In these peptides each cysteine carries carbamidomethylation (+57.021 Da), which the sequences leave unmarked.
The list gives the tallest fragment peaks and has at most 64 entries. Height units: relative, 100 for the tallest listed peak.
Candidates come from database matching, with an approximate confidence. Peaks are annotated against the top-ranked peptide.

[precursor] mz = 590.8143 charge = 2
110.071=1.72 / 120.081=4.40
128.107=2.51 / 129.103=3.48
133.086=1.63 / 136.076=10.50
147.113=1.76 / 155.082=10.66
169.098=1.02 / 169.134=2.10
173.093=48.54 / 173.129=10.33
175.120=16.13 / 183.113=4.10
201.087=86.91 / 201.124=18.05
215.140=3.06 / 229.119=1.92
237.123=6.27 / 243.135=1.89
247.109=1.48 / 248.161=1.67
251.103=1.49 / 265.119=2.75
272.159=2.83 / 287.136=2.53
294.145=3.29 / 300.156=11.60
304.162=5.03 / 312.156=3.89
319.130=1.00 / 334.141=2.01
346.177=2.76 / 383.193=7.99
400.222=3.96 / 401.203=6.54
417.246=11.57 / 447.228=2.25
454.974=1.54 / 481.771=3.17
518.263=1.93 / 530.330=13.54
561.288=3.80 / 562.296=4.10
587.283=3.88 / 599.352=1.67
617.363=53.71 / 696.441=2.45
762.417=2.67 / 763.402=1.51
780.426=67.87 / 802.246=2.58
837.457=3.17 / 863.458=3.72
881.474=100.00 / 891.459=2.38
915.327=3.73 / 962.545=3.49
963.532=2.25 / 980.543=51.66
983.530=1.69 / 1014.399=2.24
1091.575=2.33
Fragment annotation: 175.120 (y1 +R), 304.162 (y2 +E), 417.246 (y3 +L), 530.330 (y4 +L), 617.363 (y5 +S), 780.426 (y6 +Y), 881.474 (y7 +T), 980.543 (y8 +V), 201.087 (b2 +AE), 300.156 (b3 +V), 401.203 (b4 +T), 287.136 (y2-NH3), 400.222 (y3-NH3), 599.352 (y5-H2O), 762.417 (y6-H2O), 763.402 (y6-NH3), 863.458 (y7-H2O), 481.771 (y8-H2O++), 1091.575 (y9-H2O), 383.193 (b4-H2O), 173.093 (a2), 272.159 (a3), 173.129 (int. VT-CO), 183.113 (int. VT-H2O), 201.124 (int. VT), 215.140 (int. LE-CO), 229.119 (int. EV), 237.123 (int. TY-CO), 243.135 (int. LE), 247.109 (int. TY-H2O), 251.103 (int. YS), 265.119 (int. TY), 136.076 (Y immonium)
Peptide: AEVTYSLLER (almost certain)
PTMs: none
Elemental formula: C52H85N13O18
Bond coverage: 8 of 9
Protein match: Protocadherin alpha-C2 (PCDHAC2, Q9Y5I4)
Observed mass: 1179.614 Da
Residues whose order the peaks leave open: A1-E2

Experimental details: The sample was taken from Homo sapiens. The technique used to fragment the peptides was HCD.